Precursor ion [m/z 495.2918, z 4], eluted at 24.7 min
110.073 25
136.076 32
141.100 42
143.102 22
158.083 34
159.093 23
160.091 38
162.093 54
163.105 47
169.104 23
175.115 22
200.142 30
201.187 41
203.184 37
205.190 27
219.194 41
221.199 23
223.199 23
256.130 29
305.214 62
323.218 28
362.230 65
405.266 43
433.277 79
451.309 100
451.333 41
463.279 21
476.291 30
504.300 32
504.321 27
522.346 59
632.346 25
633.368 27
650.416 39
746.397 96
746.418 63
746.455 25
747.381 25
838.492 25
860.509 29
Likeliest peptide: (itraq8)-GAAQNIIPASTGAAK(itraq8)
Match confidence: confident
Other possibilities: none
Calculated monoisotopic mass: 1977.1468 Da | Bonds covered: 7 of 14 | From protein: Glyceraldehyde-3-phosphate dehydrogenase (GAPDH, Q9N2D5) | Position in protein: 199-213 | Neutral mass: 1977.138 Da | Residues the ladder does not order: Q4-N5, I6-A9, S10-T11, G12-A13, A14-K15
Peak labels: 256.130 -> internal-PAS; 305.214 -> intact tag; 362.230 -> b1; 433.277 -> b2; 504.300 -> b3; 522.346 -> y2; 650.416 -> y4; 746.418 -> b5; 838.492 -> y6

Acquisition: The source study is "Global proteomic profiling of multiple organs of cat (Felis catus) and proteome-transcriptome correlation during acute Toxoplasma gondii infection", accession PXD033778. Sample: Felis catus. Conditions of this sample: time: 7 days post-infection. Protein cleavage by trypsin. Instrument for these spectra: TripleTOF 5600.